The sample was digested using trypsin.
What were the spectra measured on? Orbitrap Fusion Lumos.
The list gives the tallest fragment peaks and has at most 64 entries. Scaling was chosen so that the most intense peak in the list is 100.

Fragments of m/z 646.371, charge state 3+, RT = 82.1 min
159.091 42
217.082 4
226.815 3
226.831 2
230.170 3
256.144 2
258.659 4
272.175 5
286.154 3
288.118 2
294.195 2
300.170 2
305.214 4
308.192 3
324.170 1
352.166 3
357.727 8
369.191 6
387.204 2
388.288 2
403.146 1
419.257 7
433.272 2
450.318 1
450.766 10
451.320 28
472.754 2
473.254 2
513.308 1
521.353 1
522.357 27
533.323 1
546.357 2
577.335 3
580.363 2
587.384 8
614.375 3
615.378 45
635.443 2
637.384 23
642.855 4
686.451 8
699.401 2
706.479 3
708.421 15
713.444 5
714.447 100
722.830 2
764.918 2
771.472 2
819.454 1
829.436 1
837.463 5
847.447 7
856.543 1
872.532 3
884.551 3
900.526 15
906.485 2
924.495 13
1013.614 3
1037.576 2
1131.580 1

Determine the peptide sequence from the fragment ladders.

The precursor appears at m/z 646.371 with charge 3+; its neutral mass is 1936.091 Da.

y ions read from the C-terminal end; the starting point is water plus a proton (19.018):
y1 451.320: +432.302 = K(+304.21)
y2 522.357: +71.037 = A
y3 637.384: +115.027 = D
y4 708.421: +71.037 = A
y5 837.463: +129.042 = E
y6 924.495: +87.032 = S
y7 1037.576: +113.081 = L/I
Step from the final y ion to the whole peptide (MH+): 899.52 = residues left unassigned

b ladder from the N-terminus, baseline proton = 1.007:
b? 419.257: +418.250 = perhaps N, or G + G, after taking off the terminal +304.21
b? 615.378: +196.121 = tentatively P + V, order unknown
b? 714.447: +99.069 = V
b? 900.526: +186.079 = W
b? 1013.614: +113.088 = L/I

Partial sequence: <gap 418.250><gap 196.121>VWLSEADAK[+304.2071]. L stands for leucine or isoleucine, which have the same mass.

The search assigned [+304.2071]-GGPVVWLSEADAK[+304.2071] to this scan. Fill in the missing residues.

[+304.2071]-GG weighs 418.250, for the gap of 418.250.
PV weighs 196.121, for the gap of 196.121.
The whole peptide comes to 1936.092 Da, against 1936.091 measured.

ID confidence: 0.99
Assignments: imm W = 159.091, internal-SE = 217.082, internal-WL-28 = 272.175, internal-VW = 286.154, internal-SEA = 288.118, internal-WL = 300.170, cleaved tag = 305.214, internal-WLS-18 = 369.191, internal-WLS = 387.204, internal-SEAD = 403.146, b2 = 419.257, y1 = 451.320, y2 = 522.357, a4 = 587.384, b4 = 615.378, y3 = 637.384, a5 = 686.451, y4 = 708.421, b5 = 714.447, y5-18 = 819.454, y5 = 837.463, a6 = 872.532, b6 = 900.526, y6-18 = 906.485, y6 = 924.495, b7 = 1013.614, y7 = 1037.576